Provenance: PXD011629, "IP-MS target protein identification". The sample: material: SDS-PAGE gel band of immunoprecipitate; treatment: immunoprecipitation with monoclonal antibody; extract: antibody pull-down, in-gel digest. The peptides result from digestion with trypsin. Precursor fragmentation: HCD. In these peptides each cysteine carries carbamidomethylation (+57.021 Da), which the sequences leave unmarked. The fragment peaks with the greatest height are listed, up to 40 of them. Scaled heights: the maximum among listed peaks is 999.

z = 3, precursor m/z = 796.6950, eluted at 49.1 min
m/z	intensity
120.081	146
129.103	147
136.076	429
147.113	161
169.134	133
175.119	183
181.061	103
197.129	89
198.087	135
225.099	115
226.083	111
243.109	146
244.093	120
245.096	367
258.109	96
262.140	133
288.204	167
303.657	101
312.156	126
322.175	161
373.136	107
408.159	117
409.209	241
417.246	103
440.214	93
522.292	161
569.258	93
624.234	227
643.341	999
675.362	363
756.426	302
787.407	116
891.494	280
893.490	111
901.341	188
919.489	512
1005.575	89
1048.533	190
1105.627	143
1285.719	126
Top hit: YNPM(ox)YSEPVDQEYLPEELR
Confidence: 90%
Molecular formula: C106H154N24O37S; Theoretical neutral mass: 2387.0627 Da; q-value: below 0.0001; Protein's organism: Homo sapiens; Measured neutral mass: 2387.063 Da
Ions assigned:
mz,ion
136.076,Imm-Y
169.134,PV-CO internal
175.119,y1
197.129,PV internal
244.093,DQ internal
245.096,PM(ox) internal
258.109,QE internal
288.204,y2
312.156,PVD internal
322.175,y5++
373.136,DQE internal
408.159,PM(ox)Y internal
417.246,y3
440.214,PVDQ internal
569.258,PVDQE internal
624.234,PM(ox)YSE internal
643.341,y5
756.426,y6
901.341,b7
919.489,y7
1048.533,y8